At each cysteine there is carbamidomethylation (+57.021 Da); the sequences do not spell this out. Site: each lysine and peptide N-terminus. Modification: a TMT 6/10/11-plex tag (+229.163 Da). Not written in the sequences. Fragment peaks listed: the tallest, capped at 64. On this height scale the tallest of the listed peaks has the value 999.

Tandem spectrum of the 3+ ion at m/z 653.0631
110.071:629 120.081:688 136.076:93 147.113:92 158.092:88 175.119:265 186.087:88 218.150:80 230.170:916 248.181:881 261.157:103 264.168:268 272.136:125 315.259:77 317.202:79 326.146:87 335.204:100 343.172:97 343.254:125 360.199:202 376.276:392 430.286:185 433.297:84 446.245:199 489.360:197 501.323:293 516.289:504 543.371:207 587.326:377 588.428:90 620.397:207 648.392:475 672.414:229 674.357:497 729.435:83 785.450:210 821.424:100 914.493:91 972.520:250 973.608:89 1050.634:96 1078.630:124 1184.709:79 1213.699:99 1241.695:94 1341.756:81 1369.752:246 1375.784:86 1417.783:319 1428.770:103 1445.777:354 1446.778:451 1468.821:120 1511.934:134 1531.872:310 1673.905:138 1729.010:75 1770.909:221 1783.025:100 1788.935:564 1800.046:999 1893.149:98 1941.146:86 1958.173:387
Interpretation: TDFKQYQVLK (almost certain, 99%)
Share of listed intensity explained: 23% | Backbone bonds with an ion: 6 of 9 | Neutral mass: 1956.167 Da
Annotated peaks:
110.071 629 n/a
120.081 688 immonium F
136.076 93 immonium Y
147.113 92 n/a
158.092 88 n/a
175.119 265 n/a
186.087 88 n/a
218.150 80 n/a
230.170 916 intact tag
248.181 881 n/a
261.157 103 n/a
264.168 268 n/a
272.136 125 n/a
315.259 77 n/a
317.202 79 n/a
326.146 87 n/a
335.204 100 n/a
343.172 97 n/a
343.254 125 n/a
360.199 202 n/a
376.276 392 y1
430.286 185 n/a
433.297 84 n/a
446.245 199 b2
489.360 197 y2
501.323 293 n/a
516.289 504 n/a
543.371 207 n/a
587.326 377 n/a
588.428 90 y3
620.397 207 n/a
648.392 475 n/a
672.414 229 n/a
674.357 497 n/a
729.435 83 n/a
785.450 210 n/a
821.424 100 n/a
914.493 91 n/a
972.520 250 n/a
973.608 89 n/a
1050.634 96 a5
1078.630 124 b5
1184.709 79 n/a
1213.699 99 a6
1241.695 94 b6
1341.756 81 a7
1369.752 246 b7
1375.784 86 n/a
1417.783 319 n/a
1428.770 103 n/a
1445.777 354 n/a
1446.778 451 n/a
1468.821 120 b8
1511.934 134 y8
1531.872 310 n/a
1673.905 138 n/a
1729.010 75 n/a
1770.909 221 n/a
1783.025 100 n/a
1788.935 564 n/a
1800.046 999 n/a
1893.149 98 n/a
1941.146 86 n/a
1958.173 387 n/a

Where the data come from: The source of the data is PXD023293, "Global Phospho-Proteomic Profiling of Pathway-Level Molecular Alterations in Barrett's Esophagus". Taxon: Homo sapiens. The sample: material: esophageal biopsy; multiplexed: Barrett's esophagus, paired adjacent normal and non-Barrett's control biopsies. The enzyme used for digestion was trypsin. Acquisition was done on Q Exactive HF-X. Fragment peaks have been charge-reduced to 1+ wherever their charge could be determined.